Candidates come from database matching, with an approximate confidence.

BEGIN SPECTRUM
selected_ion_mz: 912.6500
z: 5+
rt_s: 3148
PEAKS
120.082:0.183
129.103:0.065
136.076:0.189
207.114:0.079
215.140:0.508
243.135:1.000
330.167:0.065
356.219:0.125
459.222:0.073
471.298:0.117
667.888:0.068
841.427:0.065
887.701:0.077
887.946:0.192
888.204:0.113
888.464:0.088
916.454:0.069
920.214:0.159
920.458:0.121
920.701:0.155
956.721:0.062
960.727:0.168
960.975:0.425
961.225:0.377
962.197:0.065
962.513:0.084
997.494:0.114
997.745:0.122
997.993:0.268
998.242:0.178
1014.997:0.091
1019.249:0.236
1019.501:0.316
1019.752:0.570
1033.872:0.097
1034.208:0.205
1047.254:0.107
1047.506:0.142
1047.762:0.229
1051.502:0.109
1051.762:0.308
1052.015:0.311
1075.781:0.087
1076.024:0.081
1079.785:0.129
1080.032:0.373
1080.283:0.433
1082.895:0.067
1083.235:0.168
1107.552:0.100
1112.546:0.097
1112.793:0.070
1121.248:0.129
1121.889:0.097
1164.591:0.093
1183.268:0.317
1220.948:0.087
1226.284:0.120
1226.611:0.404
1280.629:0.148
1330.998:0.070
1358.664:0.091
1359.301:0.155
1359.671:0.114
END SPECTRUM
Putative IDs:
#1 IEIESFYEGEDFSETLTRAKFEELN[+0.9840]MDLFRSTMKPVQK | 40%
#2 IEIESFYEGEDFSETLTRAKFEELNMDLFRSTMKPVQK isolated at M+1 | 20%
Peak assignments, assuming the first: 120.082 -> imm(F), 129.103 -> y1-H2O, 136.076 -> imm(Y), 215.140 -> a2, 243.135 -> b2, 330.167 -> int IES, 356.219 -> b3, 471.298 -> y4, 667.888 -> y11(2+), 960.975 -> y16-NH3(2+), 962.197 -> y24(3+), 1034.208 -> y26(3+), 1083.235 -> y27(3+), 1107.552 -> y18(2+), 1164.591 -> y29(3+), 1226.611 -> y31(3+)

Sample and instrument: Sample from Homo sapiens. The proteins underwent trypsin digestion. For these spectra the fragmentation method was HCD.